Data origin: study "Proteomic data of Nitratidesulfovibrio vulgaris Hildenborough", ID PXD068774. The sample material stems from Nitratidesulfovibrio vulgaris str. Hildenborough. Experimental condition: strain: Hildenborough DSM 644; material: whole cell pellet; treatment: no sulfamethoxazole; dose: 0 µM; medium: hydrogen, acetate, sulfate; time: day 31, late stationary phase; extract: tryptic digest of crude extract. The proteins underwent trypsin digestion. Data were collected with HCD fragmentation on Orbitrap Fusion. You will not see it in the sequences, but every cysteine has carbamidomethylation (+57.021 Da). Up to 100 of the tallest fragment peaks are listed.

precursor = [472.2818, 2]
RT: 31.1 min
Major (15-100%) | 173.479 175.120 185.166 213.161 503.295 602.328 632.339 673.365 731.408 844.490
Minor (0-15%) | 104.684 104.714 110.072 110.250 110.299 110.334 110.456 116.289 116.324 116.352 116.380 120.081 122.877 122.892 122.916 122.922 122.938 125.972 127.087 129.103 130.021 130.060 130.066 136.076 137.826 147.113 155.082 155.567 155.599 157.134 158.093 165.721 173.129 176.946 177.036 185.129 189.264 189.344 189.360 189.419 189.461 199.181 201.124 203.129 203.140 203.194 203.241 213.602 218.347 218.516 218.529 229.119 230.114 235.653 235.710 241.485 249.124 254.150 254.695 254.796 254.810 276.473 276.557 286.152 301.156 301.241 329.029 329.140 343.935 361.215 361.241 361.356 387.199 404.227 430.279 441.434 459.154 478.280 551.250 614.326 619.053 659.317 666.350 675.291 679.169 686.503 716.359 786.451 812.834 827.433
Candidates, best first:
1) VLVEVTQR - 0.99
Modified residues: none | Elemental formula: C41H74N12O13 | Calculated mass: 942.5498 Da | Precursor mass error: -0.8 ppm | Share of listed intensity explained: 46% | Bonds covered: 6 of 7 | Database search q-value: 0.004 | Order not fixed by the main ion series: T6-Q7
Interpreted peaks:
* 731.408 = y6+
* 185.166 = a2+
* 632.339 = y5+
* 213.161 = b2+
* 503.295 = y4+
* 844.490 = y7+
* 175.120 = y1+
* 201.124 = internal VT
* 404.227 = y3+
* 229.119 = internal VE
* 614.326 = y5-H2O+
* 173.129 = internal VT-CO
* 387.199 = y3-NH3+
* 158.093 = y1-NH3+
* 286.152 = y2-NH3+
* 230.114 = internal TQ